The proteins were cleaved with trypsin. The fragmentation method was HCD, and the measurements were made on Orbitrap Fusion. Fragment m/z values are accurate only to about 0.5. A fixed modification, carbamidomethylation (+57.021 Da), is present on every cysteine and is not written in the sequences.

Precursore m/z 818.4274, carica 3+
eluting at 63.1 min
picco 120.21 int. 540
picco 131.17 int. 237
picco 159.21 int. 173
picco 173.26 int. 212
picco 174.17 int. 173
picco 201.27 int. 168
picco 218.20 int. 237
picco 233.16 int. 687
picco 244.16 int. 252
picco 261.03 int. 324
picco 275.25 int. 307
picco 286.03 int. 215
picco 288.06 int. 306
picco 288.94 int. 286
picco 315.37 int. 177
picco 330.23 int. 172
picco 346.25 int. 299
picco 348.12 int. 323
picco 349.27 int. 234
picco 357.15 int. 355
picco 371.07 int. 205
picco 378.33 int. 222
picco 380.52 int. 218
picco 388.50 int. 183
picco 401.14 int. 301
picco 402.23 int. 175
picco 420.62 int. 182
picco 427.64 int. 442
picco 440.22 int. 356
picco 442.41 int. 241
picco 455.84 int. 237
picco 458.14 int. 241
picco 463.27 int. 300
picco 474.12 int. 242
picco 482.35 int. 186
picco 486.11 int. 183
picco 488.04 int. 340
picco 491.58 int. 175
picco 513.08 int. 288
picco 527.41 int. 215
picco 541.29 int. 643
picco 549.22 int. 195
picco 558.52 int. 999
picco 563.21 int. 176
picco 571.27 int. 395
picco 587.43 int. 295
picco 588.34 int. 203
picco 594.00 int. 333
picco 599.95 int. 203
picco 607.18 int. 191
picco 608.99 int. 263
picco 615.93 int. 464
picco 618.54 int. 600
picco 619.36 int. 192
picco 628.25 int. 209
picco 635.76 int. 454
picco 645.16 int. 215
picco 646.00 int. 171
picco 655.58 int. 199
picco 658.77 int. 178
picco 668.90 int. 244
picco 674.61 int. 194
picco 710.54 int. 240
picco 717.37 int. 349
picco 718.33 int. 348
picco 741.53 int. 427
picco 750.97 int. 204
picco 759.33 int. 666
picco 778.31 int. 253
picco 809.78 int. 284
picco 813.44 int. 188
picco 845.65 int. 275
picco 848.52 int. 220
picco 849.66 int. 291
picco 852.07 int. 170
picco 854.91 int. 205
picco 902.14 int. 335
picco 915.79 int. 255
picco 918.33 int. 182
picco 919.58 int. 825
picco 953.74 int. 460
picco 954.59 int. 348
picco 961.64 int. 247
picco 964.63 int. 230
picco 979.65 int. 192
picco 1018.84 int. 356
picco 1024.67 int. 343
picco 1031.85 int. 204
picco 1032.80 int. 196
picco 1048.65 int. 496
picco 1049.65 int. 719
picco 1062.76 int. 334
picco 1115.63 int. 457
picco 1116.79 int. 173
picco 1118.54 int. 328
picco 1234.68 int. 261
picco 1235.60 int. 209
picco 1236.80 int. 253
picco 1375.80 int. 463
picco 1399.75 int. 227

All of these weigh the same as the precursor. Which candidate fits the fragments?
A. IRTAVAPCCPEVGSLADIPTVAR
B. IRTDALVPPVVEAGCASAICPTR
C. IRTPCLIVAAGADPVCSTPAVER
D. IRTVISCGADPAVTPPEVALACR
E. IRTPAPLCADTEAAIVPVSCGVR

Answer: C
The counts of b and y ions that match are 6 for A, 7 for B, 20 for C, 5 for D and 2 for E.

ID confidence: 0.99
Labelled peaks: 558.52: y10^2; 919.58: y8; 759.33: y7; 615.93: y11^2; 953.74: b8; 1115.63: y10; 741.53: b6; 571.27: y5; 1018.84: y9; 954.59: b8 M+1; 1024.67: b9; 513.08: b9^2; 380.52: y7^2; 628.25: b5; 750.97: y15^2; 1116.79: y10 M+1